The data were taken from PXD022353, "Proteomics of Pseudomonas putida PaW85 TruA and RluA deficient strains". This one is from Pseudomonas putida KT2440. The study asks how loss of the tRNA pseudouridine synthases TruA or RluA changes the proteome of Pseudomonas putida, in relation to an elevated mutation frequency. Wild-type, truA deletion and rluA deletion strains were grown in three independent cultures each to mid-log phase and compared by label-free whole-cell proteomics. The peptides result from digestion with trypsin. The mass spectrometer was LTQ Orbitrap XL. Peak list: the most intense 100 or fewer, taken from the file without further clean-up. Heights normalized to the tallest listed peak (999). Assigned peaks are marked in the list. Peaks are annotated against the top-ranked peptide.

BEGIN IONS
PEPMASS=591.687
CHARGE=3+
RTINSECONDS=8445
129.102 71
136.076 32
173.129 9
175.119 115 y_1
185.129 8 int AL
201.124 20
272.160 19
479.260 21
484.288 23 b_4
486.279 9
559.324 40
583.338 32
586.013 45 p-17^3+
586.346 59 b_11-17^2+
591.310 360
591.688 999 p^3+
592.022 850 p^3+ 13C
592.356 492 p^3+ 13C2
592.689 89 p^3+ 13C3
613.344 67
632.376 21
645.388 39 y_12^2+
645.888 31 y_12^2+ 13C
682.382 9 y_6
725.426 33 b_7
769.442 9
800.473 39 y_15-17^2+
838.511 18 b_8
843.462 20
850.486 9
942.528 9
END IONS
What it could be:
1. RLVDALGLPRPAPLER (45%)
2. RLVDAIGLPRPAPLER (45%)
The sequence fits with Ile and with Leu.